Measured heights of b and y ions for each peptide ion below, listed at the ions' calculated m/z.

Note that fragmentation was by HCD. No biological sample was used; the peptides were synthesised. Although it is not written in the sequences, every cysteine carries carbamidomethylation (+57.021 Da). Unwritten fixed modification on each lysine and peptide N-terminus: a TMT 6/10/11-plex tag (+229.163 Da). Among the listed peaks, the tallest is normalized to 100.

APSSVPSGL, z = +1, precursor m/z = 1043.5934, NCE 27
301.21 <17> "b1"
373.21 <18> "y4"
398.26 <1> "b2"
472.28 <1> "y5"
485.29 <4> "b3"
572.32 <20> "b4"
671.39 <100> "b5"
743.39 <24> "y8"
768.45 <1> "b6"
855.48 <3> "b7"
912.50 <3> "b8"

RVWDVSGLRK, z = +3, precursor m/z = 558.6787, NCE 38
266.69 <1> "y2^2"
323.23 <2> "y3^2"
351.74 <2> "y4^2"
376.28 <16> "y1"
386.27 <9> "b1"
393.73 <18> "b4^2"
395.26 <1> "y5^2"
443.26 <1> "b5^2"
444.80 <100> "y6^2"
485.34 <1> "b2"
486.78 <1> "b6^2"
502.31 <2> "y7^2"
515.29 <2> "b7^2"
571.83 <2> "b8^2"
595.35 <5> "y8^2"
644.88 <10> "y9^2"
649.88 <6> "b9^2"
671.42 <2> "b3"
786.45 <31> "b4"
888.58 <1> "y6"

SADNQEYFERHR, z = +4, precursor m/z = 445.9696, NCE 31
175.12 <42> "y1"
234.64 <12> "y3^2"
299.16 <7> "y4^2"
312.18 <7> "y2"
317.20 <33> "b1"
372.70 <80> "y5^2"
388.24 <62> "b2"
454.23 <100> "y6^2"
468.28 <2> "y3"
503.27 <83> "b3"
518.75 <62> "y7^2"
582.78 <15> "y8^2"
617.31 <20> "b4"
639.80 <2> "y9^2"
745.37 <5> "b5"
874.41 <1> "b6"

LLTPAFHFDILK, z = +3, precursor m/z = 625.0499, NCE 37
343.25 <24> "b1"
376.28 <80> "y1"
456.34 <30> "b2"
489.36 <79> "y2"
501.30 <15> "y6^2"
505.31 <22> "b7^2"
557.39 <79> "b3"
574.84 <2> "y7^2"
578.84 <4> "b8^2"
602.44 <56> "y3"
636.35 <25> "b9^2"
654.44 <2> "b4"
658.88 <4> "y9^2"
692.89 <4> "b10^2"
717.47 <85> "y4"
725.48 <96> "b5"
864.54 <72> "y5"
872.54 <100> "b6"
1001.60 <9> "y6"
1009.60 <2> "b7"

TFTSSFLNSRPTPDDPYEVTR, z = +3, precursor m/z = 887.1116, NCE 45
175.12 <47> "y1"
276.17 <11> "y2"
331.22 <24> "b1"
375.24 <16> "y3"
478.29 <14> "b2"
504.28 <4> "y4"
579.33 <12> "b3"
666.37 <13> "b4"
685.87 <2> "b10^2"
734.39 <1> "b11^2"
753.40 <25> "b5"
764.39 <100> "y6"
879.42 <6> "y7"
880.43 <2> "y15^2"
890.96 <4> "b14^2"
900.47 <11> "b6"
948.47 <10> "b15^2"
994.45 <2> "y8"
997.48 <2> "y17^2"
1013.55 <4> "b7"
1091.50 <2> "y9"
1127.59 <2> "b8"
1214.63 <2> "b9"
1289.60 <2> "y11"